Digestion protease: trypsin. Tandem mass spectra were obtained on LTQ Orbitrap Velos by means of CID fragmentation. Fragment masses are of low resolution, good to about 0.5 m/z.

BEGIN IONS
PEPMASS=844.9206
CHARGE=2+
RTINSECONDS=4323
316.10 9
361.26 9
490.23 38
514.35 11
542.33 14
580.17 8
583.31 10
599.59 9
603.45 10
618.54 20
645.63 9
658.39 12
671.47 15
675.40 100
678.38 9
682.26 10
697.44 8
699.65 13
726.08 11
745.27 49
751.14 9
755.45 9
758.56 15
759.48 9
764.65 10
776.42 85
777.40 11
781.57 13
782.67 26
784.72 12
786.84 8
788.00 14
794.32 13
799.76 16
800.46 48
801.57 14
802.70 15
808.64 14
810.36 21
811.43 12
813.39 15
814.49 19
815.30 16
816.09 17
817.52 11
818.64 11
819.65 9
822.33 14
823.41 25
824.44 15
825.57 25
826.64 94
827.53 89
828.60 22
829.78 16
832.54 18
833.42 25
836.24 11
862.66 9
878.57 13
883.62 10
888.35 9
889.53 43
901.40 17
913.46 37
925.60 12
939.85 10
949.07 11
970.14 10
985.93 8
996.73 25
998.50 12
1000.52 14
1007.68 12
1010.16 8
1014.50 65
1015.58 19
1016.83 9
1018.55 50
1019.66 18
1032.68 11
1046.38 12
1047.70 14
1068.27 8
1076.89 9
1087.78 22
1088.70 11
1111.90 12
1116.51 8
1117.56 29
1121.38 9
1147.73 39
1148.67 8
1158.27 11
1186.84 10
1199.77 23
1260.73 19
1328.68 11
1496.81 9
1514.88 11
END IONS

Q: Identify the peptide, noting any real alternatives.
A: AEDILEEITGQESVR
Match probability: 99%

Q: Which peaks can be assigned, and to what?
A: 316.10 [b3], 361.26 [y3], 490.23 [y4], 514.35 [a5], 542.33 [b5], 658.39 [y6-NH3], 671.47 [b6], 675.40 [y6], 745.27 [y13++], 776.42 [y7], 777.40 [y7 M+1], 800.46 [b7], 801.57 [b7 M+1], 836.24 [p-H2O++], 889.53 [y8], 913.46 [b8], 1000.52 [y9-H2O], 1014.50 [b9], 1015.58 [b9 M+1], 1018.55 [y9], 1019.66 [y9 M+1], 1147.73 [y10], 1148.67 [y10 M+1], 1260.73 [y11], 1328.68 [b12], 1496.81 [b14-H2O]

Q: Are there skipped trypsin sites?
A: No.

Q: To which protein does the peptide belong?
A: Large ribosomal subunit protein uL5 (rpl5, P50559), residues 33 to 47.

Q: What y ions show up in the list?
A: y3, y4, y6, y7, y8, y9, y10, y11 and y13.